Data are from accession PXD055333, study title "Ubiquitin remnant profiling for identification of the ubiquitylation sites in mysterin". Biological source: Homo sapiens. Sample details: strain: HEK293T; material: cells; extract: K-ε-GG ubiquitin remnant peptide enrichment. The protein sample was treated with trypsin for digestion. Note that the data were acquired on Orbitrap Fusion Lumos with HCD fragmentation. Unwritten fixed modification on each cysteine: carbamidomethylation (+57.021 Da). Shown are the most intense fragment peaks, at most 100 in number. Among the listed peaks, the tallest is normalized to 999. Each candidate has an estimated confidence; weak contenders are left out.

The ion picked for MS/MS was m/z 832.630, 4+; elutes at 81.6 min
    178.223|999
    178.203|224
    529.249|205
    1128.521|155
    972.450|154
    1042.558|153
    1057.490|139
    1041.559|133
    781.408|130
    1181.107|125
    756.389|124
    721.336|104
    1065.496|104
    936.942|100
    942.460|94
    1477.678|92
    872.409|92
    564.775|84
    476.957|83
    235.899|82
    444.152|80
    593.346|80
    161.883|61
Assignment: LREEEVDADAADAAAAEEEDGEFLGMK(gg)GFK
Conf.: toss-up, 60%
Marked peaks: 529.249 b9++ | 564.775 b10++ | 593.346 y4+ | 756.389 b6+ | 781.408 y6+ | 942.460 b8+ | 1041.559 y8+ | 1042.558 y8+ isotope | 1057.490 b9+ | 1128.521 b10+